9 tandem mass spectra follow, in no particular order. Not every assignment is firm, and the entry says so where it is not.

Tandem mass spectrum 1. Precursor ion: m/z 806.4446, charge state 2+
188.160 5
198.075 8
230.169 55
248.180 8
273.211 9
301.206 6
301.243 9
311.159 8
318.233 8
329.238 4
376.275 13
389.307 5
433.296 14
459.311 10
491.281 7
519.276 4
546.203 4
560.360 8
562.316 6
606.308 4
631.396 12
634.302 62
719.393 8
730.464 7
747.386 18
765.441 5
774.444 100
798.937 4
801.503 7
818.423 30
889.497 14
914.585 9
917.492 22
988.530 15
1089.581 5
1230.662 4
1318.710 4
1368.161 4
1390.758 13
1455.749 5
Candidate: (+229.16)-AW(+31.99)DIAVATM(+15.99)K(+229.16) (prob. 90%)
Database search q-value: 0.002; Protein: Peptidyl-prolyl cis-trans isomerase FKBP4 (Fkbp4, P30416); Species: Mus musculus; Order not fixed by the main ion series: none
Ion assignments: parent-CH4SO 2+ 774.444; b3 634.302; intact tag 230.169; b5 818.423; b6 917.492; b4 747.386; b7 988.530; a6 889.497; y1 376.275; y4-CH4SO 631.396; y2-CH4SO 459.311; a1 273.211; y7-CH4SO 914.585; y3-CH4SO 560.360; a4 719.393; y6-CH4SO 801.503; y5-CH4SO 730.464; a2 491.281; b1 301.206; b8 1089.581; b2 519.276; a3 606.308

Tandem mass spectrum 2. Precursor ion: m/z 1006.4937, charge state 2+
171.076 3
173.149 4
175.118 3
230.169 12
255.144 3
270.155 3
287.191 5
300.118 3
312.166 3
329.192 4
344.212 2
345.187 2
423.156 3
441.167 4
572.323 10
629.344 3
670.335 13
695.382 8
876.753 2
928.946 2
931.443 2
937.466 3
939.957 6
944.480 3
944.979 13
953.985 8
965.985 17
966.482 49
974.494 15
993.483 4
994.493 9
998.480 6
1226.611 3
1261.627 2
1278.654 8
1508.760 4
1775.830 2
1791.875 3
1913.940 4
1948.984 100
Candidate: (+229.16)-GPNGDAGRP(+15.99)GEP(+15.99)GLM(+15.99)GPR (prob. 35%)
Ion assignments: parent-CH4SO 2+ 974.494; b5 670.335; intact tag 230.169; y10-CH4SO 994.493; y7-CH4SO 695.382; y13-CH4SO 1278.654; b1 287.191; y3 329.192; y2-NH3 255.144; b8-NH3 937.466; y3-NH3 312.166; y1 175.118

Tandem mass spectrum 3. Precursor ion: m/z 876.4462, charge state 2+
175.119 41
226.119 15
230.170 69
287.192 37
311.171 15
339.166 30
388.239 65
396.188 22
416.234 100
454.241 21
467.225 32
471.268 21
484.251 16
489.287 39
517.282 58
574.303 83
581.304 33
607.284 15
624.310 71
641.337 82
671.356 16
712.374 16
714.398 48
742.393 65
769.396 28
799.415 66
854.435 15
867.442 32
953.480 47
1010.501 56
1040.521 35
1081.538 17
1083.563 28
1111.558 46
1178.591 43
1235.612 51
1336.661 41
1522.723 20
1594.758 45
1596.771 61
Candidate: (+229.16)-GETGPAGPSGAP(+15.99)GPAGAR (prob. 75%)
Ion assignments: b2 416.234; b4 574.303; y7 641.337; y7-NH3 624.310; intact tag 230.170; b7 799.415; b6 742.393; a2 388.239; b3 517.282; y12 1010.501; y15 1235.612; a6 714.398; y11 953.480; b11 1111.558; y14 1178.591; y1 175.119; y16 1336.661; a3 489.287; b1 287.192; b10 1040.521; parent-H2O 2+ 867.442; internal PAGPSG 467.225; internal AP(+15.99)GP 339.166; a11 1083.563; y9 769.396; internal P(+15.99)GPAG 396.188; y5-NH3 454.241; y5 471.268; y13 1081.538; y8 712.374; b5 671.356; internal GPA 226.119

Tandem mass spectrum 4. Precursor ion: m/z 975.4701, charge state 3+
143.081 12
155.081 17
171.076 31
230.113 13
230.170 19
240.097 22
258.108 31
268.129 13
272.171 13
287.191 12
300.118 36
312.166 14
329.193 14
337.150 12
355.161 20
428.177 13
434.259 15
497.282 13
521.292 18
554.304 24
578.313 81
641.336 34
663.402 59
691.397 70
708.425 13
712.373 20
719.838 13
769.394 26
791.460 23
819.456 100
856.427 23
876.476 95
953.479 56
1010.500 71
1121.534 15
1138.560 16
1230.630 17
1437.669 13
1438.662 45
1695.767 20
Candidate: (+229.16)-GFSGLQGPP(+15.99)GSP(+15.99)GSP(+15.99)GEQGPSGASGPAGPR (prob. 70%)
Ion assignments: b6 819.456; b7 876.476; b4 578.313; y12 1010.500; b5 691.397; a5 663.402; y11 953.479; internal P(+15.99)GE 300.118; y7 641.336; internal P(+15.99)G 171.076; internal EQ 258.108; y9 769.394; y6 554.304; y10 856.427; a6 791.460; internal EQ-H2O 240.097; y8 712.373; internal PP(+15.99)GS 355.161; intact tag 230.170; b3 521.292; b11 1230.630; internal GP 155.081; y13 1138.560; b2 434.259; y13-NH3 1121.534; y3-NH3 312.166; y3 329.193; y16 1437.669; internal P(+15.99)GEQ 428.177; internal EQ-CO 230.113; internal GPP(+15.99) 268.129; y5 497.282; y2 272.171; internal P(+15.99)G-CO 143.081; b1 287.191

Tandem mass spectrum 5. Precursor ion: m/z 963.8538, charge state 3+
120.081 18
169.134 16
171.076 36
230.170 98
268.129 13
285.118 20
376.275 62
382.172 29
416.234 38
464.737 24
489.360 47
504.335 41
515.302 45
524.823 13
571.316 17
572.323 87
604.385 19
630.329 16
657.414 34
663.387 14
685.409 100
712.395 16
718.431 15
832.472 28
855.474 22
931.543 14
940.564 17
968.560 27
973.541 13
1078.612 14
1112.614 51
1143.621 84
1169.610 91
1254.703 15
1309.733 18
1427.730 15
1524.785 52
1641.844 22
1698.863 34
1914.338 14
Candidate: (+229.16)-NRPDSELQLSTGNGLFVNNDLK(+229.16) (prob. 99%)
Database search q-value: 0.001; Order not fixed by the main ion series: N1-D4, S5-E6, L7-Q8, L9-N13
Ion assignments: intact tag 230.170; b8 1169.610; y1 376.275; y2 489.360; b14 1698.863; y5 832.472; b6 2+ 464.737; b13 1641.844; y3 604.385; Imm-F 120.081; b4 712.395; y4 718.431; y6 931.543; y7 1078.612

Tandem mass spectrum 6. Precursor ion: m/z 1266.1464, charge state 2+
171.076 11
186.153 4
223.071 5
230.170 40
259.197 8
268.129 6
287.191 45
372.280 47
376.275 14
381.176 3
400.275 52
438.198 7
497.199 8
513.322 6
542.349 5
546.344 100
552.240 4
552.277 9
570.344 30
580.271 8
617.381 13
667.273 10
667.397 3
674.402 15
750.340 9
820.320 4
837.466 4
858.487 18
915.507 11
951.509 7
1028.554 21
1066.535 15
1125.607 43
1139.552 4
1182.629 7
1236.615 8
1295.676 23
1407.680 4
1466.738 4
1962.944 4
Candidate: (+229.16)-GLP(+15.99)GPP(+15.99)GNNGNP(+15.99)GPP(+15.99)GPSGAP(+15.99)GK(+229.16) (prob. 75%)
Ion assignments: y3 546.344; b2 400.275; a2 372.280; b1 287.191; y10 1125.607; intact tag 230.170; b4 570.344; y12 1295.676; y9 1028.554; y7 858.487; y5 674.402; y1 376.275; y4 617.381; y8 915.507; internal P(+15.99)G 171.076; b11 1236.615; a1 259.197; y11 1182.629; internal P(+15.99)GPP(+15.99)G 438.198; b8 951.509; b3 513.322; internal P(+15.99)GP 268.129; a4 542.349; internal P(+15.99)GPP(+15.99)GN 552.240; y14 1466.738; b7 837.466; internal P(+15.99)GPP(+15.99) 381.176; b5 667.397

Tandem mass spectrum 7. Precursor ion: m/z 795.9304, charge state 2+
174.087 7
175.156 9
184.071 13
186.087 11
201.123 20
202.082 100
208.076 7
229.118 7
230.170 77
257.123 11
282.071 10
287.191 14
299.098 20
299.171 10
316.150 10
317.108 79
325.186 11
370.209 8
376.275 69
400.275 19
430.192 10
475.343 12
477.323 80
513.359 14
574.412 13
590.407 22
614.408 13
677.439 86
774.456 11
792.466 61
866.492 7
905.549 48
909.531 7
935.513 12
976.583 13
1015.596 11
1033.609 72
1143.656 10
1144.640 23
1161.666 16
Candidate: NSDIQGALDSITK(+229.16) (prob. 99%)
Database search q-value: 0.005; Protein: Laminin subunit beta-1 (Lamb1, P02469); Species: Mus musculus; Order not fixed by the main ion series: N1-S2
Ion assignments: b2 202.082; y4 677.439; y2 477.323; b3 317.108; intact tag 230.170; y8 1033.609; y1 376.275; y5 792.466; y6 905.549; y9-NH3 1144.640; y3 590.407; internal SI 201.123; b3-H2O 299.098; y9 1161.666; b2-H2O 184.071; y7 976.583; y5-H2O 774.456; internal QGA 257.123; internal QG 186.087; y8-H2O 1015.596; internal IQG 299.171; internal SDI 316.150; y9-H2O 1143.656; b4 430.192; internal IQGA 370.209; internal DI 229.118; a2 174.087

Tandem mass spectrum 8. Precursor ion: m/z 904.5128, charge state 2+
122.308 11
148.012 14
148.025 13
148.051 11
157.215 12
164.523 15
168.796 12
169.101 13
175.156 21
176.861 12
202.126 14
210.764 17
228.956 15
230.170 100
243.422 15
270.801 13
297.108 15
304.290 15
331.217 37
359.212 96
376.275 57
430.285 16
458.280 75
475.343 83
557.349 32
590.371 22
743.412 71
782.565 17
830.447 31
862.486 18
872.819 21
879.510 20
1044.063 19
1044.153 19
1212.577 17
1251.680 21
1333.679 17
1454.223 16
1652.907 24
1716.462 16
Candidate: (+229.16)-EVVADSVW(+3.99)VDVK(+229.16) (prob. 90%)
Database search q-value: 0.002; Order not fixed by the main ion series: A4-D5, W8-V9
Ion assignments: intact tag 230.170; b1 359.212; y2 475.343; b2 458.280; b5 743.412; y1 376.275; a1 331.217; b3 557.349; b6 830.447; y3 590.371; y9 1251.680; y5 879.510; y5-NH3 862.486; b10 1333.679; a2 430.285

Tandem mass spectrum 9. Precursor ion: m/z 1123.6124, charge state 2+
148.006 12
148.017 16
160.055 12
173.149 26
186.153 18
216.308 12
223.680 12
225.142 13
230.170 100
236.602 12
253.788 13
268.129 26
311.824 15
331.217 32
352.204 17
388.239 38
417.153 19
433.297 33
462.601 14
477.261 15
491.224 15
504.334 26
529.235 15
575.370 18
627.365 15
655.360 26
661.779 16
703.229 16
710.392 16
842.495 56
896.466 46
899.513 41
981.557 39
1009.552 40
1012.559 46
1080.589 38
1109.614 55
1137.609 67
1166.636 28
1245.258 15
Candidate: (+229.16)-TGPP(+15.99)GPSGIAGPP(+15.99)GPP(+15.99)GAAGK(+229.16) (prob. 65%)
Ion assignments: intact tag 230.170; b11 1137.609; y7 842.495; y10 1109.614; y9 1012.559; b8 896.466; y8 899.513; b9 1009.552; a9 981.557; b2 388.239; b10 1080.589; y2 433.297; b1 331.217; y11 1166.636; b5 655.360; internal GPP(+15.99) 268.129; y3 504.334; y4 575.370; a5 627.365

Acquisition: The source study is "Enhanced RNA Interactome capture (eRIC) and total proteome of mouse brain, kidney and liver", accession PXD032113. The specimen is from Mus musculus. Ex vivo enhanced RNA interactome capture (eRIC) was used to define the RNA-bound proteomes of mouse brain, kidney and liver, comparing UV-crosslinked organ cryosections with non-crosslinked controls and with the total proteome input. Organ cryosections UV-crosslinked (254 nm) or not, lysed, poly(A) RNPs captured on LNA2.T beads and RNase-eluted; SP3 digestion, TMT10plex labelling, high-pH fractionation; nano-LC C18 on Orbitrap Fusion Lumos, positive DDA. Enzymatic digestion was performed using trypsin. Acquired on Orbitrap Fusion Lumos.